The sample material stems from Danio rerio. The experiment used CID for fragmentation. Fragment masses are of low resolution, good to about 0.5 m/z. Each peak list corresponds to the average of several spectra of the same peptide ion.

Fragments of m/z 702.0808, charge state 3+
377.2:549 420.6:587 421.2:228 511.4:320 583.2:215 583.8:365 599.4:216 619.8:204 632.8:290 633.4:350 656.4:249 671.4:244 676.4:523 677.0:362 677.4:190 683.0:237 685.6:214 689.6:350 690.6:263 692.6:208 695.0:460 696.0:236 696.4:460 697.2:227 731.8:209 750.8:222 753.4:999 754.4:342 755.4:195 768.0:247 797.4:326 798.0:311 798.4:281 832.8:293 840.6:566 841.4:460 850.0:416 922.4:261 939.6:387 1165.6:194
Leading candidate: VNIAILQNLWVSPGPITIR
Confidence in the match: strong, 90%
Not ruled out: n/a
Chemical formula: C98H162N26O25 | Intensity explained: 38% | Order taken from the database: V1-I5, L6-N8, L9-W10, P15-R19
Ions assigned: 511.4 (b5), 583.8 (b10^2), 599.4 (y5), 619.8 (y11^2), 632.8 (b11^2), 656.4 (y6), 676.4 (b12^2), 696.4 (prec-H2O^3), 753.4 (y7 or b14^2), 797.4 (y14^2), 840.6 (y8), 939.6 (y9), 1165.6 (b10)